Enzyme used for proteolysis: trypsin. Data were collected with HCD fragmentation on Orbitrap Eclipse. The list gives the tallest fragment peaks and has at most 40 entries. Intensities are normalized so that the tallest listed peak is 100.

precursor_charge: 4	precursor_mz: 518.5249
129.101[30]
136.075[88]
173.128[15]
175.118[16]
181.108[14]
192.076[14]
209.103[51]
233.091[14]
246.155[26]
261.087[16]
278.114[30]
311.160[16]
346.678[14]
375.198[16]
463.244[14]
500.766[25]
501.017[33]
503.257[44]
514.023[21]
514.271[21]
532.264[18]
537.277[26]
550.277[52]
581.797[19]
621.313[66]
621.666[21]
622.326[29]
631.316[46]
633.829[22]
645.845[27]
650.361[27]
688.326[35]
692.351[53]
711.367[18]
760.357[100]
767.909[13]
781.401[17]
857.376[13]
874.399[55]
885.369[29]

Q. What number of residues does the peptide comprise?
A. Number of residues: 18.

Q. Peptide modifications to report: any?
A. Yes, report carbamidomethylation on C17.

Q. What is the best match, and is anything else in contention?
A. AHSIQIMKVEEIAASKC[Carbamidomethyl]R - secure, 99%

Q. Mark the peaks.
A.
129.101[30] [n/a]
136.075[88] [n/a]
173.128[15] [n/a]
175.118[16] [y1]
181.108[14] [a2]
192.076[14] [n/a]
209.103[51] [b2]
233.091[14] [n/a]
246.155[26] [n/a]
261.087[16] [n/a]
278.114[30] [n/a]
311.160[16] [y5 2+]
346.678[14] [y6 2+]
375.198[16] [n/a]
463.244[14] [y3]
500.766[25] [y17 4+]
501.017[33] [y17 4+ 13C]
503.257[44] [n/a]
514.023[21] [p-H2O 4+]
514.271[21] [p-NH3 4+]
532.264[18] [y9 2+]
537.277[26] [b5]
550.277[52] [y4]
581.797[19] [y10 2+]
621.313[66] [y5]
621.666[21] [y16 3+]
622.326[29] [n/a]
631.316[46] [n/a]
633.829[22] [b11 2+]
645.845[27] [y11 2+]
650.361[27] [b6]
688.326[35] [n/a]
692.351[53] [y6]
711.367[18] [y12 2+]
760.357[100] [n/a]
767.909[13] [y13 2+]
781.401[17] [b7]
857.376[13] [n/a]
874.399[55] [n/a]
885.369[29] [n/a]